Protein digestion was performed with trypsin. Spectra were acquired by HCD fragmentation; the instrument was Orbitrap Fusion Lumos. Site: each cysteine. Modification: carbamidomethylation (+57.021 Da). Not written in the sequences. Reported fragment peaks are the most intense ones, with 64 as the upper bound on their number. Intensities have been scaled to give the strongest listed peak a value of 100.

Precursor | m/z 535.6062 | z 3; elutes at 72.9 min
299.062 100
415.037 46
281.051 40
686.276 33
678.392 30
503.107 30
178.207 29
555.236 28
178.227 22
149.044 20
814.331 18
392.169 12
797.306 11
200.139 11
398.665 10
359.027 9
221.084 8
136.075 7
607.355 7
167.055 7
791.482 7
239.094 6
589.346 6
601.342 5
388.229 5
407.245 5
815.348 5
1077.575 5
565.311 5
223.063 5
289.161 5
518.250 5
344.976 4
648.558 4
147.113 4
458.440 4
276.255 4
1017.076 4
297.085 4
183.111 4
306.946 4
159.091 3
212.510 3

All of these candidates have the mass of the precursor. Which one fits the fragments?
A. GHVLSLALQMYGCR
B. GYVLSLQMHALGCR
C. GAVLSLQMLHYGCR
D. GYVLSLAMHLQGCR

A. b and y ions that find a matching peak: 8 for A, 1 for B, 2 for C and 1 for D.

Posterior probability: 99%
Fragment matches: [(136.075, "Y immonium"), (392.169, "y3"), (407.245, "b4"), (555.236, "y4"), (589.346, "b6-H2O"), (607.355, "b6"), (678.392, "b7"), (686.276, "y5"), (791.482, "b8"), (797.306, "y6-NH3"), (814.331, "y6")]